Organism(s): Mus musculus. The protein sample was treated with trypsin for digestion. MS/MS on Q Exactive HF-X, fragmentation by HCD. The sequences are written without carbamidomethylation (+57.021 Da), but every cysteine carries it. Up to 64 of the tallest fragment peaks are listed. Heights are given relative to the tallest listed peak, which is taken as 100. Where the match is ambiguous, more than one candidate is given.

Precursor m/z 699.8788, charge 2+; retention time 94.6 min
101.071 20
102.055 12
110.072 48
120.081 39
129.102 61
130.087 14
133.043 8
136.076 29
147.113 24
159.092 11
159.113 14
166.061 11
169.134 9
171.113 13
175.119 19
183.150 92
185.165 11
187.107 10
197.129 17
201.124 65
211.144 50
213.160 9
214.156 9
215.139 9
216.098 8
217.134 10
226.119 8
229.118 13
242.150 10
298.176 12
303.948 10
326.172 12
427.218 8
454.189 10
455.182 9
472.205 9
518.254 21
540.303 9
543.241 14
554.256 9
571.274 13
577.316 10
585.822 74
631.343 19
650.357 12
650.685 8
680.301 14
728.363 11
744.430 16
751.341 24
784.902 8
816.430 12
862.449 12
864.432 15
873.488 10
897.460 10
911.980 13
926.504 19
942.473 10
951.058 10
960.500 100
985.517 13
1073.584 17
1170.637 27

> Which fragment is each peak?
mz,ion
147.113,y1
518.254,y4
631.343,y5
744.430,y6
960.500,y8
1073.584,y9
1170.637,y10
585.822,y10(2+)
229.118,b2
326.172,b3
129.102,y1-H2O
130.087,y1-NH3
201.124,a2
298.176,a3
427.218,int. PISE
540.303,int. PISEL
101.071,immonium Q
102.055,immonium E

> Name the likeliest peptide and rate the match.
DIPISELLNQEK
Probability correct: 99%

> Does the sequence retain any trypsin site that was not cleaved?
Zero.

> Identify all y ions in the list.
y1, y4, y5, y6, y8, y9 and y10.

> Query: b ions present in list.
b2 and b3.

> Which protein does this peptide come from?
A-kinase anchor protein 13 (Akap13, E9Q394), residues 1094 to 1105.